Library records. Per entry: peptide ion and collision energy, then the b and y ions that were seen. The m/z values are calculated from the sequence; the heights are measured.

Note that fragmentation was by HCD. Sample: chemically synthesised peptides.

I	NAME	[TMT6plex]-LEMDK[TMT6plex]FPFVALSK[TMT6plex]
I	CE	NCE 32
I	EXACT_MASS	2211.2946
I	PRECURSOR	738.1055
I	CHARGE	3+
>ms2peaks
343.254 [140] = b1 | 376.276 [190] = y1
463.308 [330] = y2 | 472.297 [150] = b2
495.813 [30] = y7^2+ | 538.315 [260] = b5^2+
576.392 [210] = y3 | 603.337 [50] = b3
611.849 [999] = b6^2+ | 647.429 [569] = y4
660.375 [100] = b7^2+ | 718.364 [440] = b4
733.910 [579] = b8^2+ | 746.497 [270] = y5
747.976 [669] = y9^2+ | 783.444 [559] = b9^2+
805.490 [80] = y10^2+ | 818.962 [470] = b10^2+
871.010 [200] = y11^2+ | 875.504 [200] = b11^2+
893.566 [60] = y6 | 919.020 [60] = b12^2+
935.531 [240] = y12^2+ | 990.619 [549] = y7
1075.622 [40] = b5 | 1137.687 [90] = y8
1222.691 [90] = b6
$$$$

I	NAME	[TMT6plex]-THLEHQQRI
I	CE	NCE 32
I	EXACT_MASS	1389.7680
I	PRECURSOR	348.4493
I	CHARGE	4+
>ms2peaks
234.642 [333] = b2^2+ | 288.203 [214] = y2
291.184 [119] = b3^2+ | 331.218 [547] = b1
341.193 [285] = y5^2+ | 355.705 [190] = b4^2+
405.714 [71] = y6^2+ | 416.262 [452] = y3
462.257 [95] = y7^2+ | 468.277 [999] = b2
544.320 [476] = y4 | 581.361 [238] = b3
681.379 [166] = y5 | 710.403 [357] = b4
$$$$

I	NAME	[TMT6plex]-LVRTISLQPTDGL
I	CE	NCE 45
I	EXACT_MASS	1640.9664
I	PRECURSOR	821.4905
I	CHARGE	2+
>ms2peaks
132.102 [351] = y1 | 189.123 [373] = y2
304.150 [198] = y3 | 343.254 [999] = b1
405.198 [187] = y4 | 442.323 [670] = b2
450.297 [549] = b6^2+ | 502.251 [176] = y5
506.839 [165] = b7^2+ | 570.869 [472] = b8^2+
598.424 [187] = b3 | 699.471 [99] = b4
727.432 [44] = b11^2+ | 812.556 [88] = b5
899.588 [296] = b6 | 1012.672 [274] = b7
1140.730 [209] = b8
$$$$

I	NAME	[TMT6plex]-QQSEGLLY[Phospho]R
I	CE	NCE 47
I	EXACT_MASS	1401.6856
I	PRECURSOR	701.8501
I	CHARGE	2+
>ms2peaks
175.119 [999] = y1 | 358.229 [699] = b1
418.149 [200] = y2 | 486.287 [350] = b2
531.233 [120] = y3 | 573.319 [220] = b3
644.317 [80] = y4 | 701.338 [320] = y5
702.362 [360] = b4 | 759.383 [869] = b5
830.381 [20] = y6 | 872.468 [220] = b6
917.413 [70] = y7 | 985.552 [30] = b7
$$$$

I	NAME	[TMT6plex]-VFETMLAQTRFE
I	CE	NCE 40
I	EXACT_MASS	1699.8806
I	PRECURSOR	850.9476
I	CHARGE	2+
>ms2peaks
295.129 [210] = y2 | 329.239 [999] = b1
451.230 [120] = y3 | 476.307 [340] = b2
552.278 [130] = y4 | 605.350 [529] = b3
706.397 [579] = b4 | 751.373 [90] = y6
837.438 [579] = b5 | 864.457 [120] = y7
950.522 [340] = b6 | 995.498 [100] = y8
1021.559 [120] = b7 | 1096.546 [200] = y9
1225.588 [100] = y10 | 1372.657 [140] = y11
$$$$

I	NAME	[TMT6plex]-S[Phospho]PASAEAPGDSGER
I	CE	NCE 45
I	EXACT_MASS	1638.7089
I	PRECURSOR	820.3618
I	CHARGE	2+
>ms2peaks
175.119 [410] = y1 | 304.162 [20] = y2
359.162 [20] = y7^2+ | 397.169 [210] = b1
448.215 [999] = y4 | 563.242 [30] = y5
565.258 [20] = b3 | 620.263 [10] = y6
717.316 [140] = y7 | 788.353 [170] = y8
852.370 [20] = b6 | 917.396 [30] = y9
988.433 [40] = y10 | 1075.465 [50] = y11
1146.502 [30] = y12 | 1243.555 [110] = y13
$$$$

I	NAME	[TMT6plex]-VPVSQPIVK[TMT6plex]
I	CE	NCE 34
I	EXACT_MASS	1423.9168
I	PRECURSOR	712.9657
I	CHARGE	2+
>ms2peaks
329.239 [999] = b1 | 343.244 [40] = y4^2+
376.276 [250] = y1 | 426.291 [30] = b2
475.344 [160] = y2 | 525.360 [60] = b3
548.850 [120] = y8^2+ | 588.428 [30] = y3
612.392 [60] = b4 | 685.481 [619] = y4
740.450 [160] = b5 | 813.540 [40] = y5
900.572 [120] = y6 | 950.587 [30] = b7
999.640 [20] = y7 | 1049.656 [30] = b8
1096.693 [519] = y8
$$$$

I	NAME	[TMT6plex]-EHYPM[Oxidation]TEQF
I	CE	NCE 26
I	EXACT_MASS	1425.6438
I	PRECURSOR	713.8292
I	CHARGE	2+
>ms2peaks
166.086 [30] = y1 | 294.145 [180] = y2
359.213 [50] = b1 | 378.698 [30] = b4^2+
423.187 [20] = y3 | 452.215 [130] = b5^2+
496.272 [270] = b2 | 502.739 [110] = b6^2+
524.235 [30] = y4 | 567.260 [519] = b7^2+
631.290 [869] = b8^2+ | 659.335 [999] = b3
756.388 [30] = b4 | 768.323 [370] = y6
903.423 [170] = b5 | 931.387 [70] = y7
1004.471 [90] = b6 | 1133.513 [350] = b7
$$$$

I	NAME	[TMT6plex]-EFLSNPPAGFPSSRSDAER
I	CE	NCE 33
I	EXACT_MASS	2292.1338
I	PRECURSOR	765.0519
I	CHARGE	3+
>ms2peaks
175.119 [699] = y1 | 304.162 [30] = y2
359.213 [340] = b1 | 375.199 [999] = y3
410.699 [30] = y7^2+ | 502.741 [130] = y9^2+
506.281 [280] = b2 | 576.276 [20] = y10^2+
577.258 [70] = y5 | 604.786 [50] = y11^2+
619.365 [230] = b3 | 688.831 [40] = y13^2+
706.397 [270] = b4 | 737.358 [819] = y14^2+
794.379 [120] = y15^2+ | 820.440 [849] = b5
837.895 [250] = y16^2+ | 858.949 [60] = b14^2+
894.437 [180] = y17^2+ | 917.493 [20] = b6
959.978 [709] = b16^2+ | 967.971 [190] = y18^2+
995.497 [30] = b17^2+ | 1004.476 [80] = y9
1060.018 [320] = b18^2+
$$$$

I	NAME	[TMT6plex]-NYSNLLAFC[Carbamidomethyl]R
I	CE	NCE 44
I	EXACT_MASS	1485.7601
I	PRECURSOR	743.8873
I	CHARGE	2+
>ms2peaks
175.119 [779] = y1 | 335.150 [110] = y2
344.213 [619] = b1 | 482.218 [100] = y3
507.276 [260] = b2 | 553.255 [150] = y4
594.308 [260] = b3 | 666.339 [100] = y5
708.351 [999] = b4 | 779.423 [120] = y6
821.435 [829] = b5 | 893.466 [80] = y7
934.520 [310] = b6 | 980.498 [160] = y8
1005.557 [100] = b7
$$$$

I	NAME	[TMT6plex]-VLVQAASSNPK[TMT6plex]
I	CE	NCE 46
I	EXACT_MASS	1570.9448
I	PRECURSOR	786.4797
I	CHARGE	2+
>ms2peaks
329.239 [999] = b1 | 376.276 [190] = y1
442.323 [709] = b2 | 473.328 [559] = y2
541.391 [310] = b3 | 587.371 [30] = y3
669.450 [250] = b4 | 674.403 [30] = y4
740.487 [110] = b5 | 761.435 [40] = y5
811.524 [40] = b6 | 832.473 [20] = y6
898.556 [20] = b7
$$$$

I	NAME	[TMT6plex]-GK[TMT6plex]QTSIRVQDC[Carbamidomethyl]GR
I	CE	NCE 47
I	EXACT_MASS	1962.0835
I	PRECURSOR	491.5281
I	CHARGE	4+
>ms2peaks
175.119 [330] = y1 | 232.140 [110] = y2
287.192 [60] = b1 | 322.728 [190] = b2^2+
386.758 [180] = b3^2+ | 392.171 [999] = y3
410.596 [50] = b7^3+ | 437.282 [240] = b4^2+
445.717 [10] = y7^2+ | 480.798 [390] = b5^2+
502.259 [20] = y8^2+ | 507.198 [180] = y4
524.647 [90] = b10^3+ | 537.340 [80] = b6^2+
545.775 [30] = y9^2+ | 596.299 [20] = y10^2+
596.998 [30] = b12^3+ | 615.390 [40] = b7^2+
635.257 [200] = y5 | 660.328 [30] = y11^2+
734.325 [210] = y6
$$$$

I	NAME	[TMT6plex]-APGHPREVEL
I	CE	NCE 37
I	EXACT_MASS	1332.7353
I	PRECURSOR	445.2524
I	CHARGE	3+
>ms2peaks
132.102 [170] = y1 | 296.674 [70] = b4^2+
301.207 [300] = b1 | 398.260 [50] = b2
423.251 [100] = b6^2+ | 455.282 [999] = b3
487.772 [270] = b7^2+ | 537.306 [110] = b8^2+
592.340 [100] = b4 | 601.828 [120] = b9^2+
645.357 [10] = y5 | 742.409 [330] = y6
$$$$

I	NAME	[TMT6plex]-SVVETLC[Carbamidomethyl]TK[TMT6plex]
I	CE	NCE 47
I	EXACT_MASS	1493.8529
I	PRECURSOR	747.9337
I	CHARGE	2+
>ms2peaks
317.202 [999] = b1 | 376.276 [170] = y1
416.271 [639] = b2 | 477.323 [130] = y2
515.339 [300] = b3 | 637.354 [130] = y3
644.382 [380] = b4 | 745.429 [170] = b5
750.438 [50] = y4 | 851.486 [30] = y5
858.513 [30] = b6 | 980.528 [20] = y6
$$$$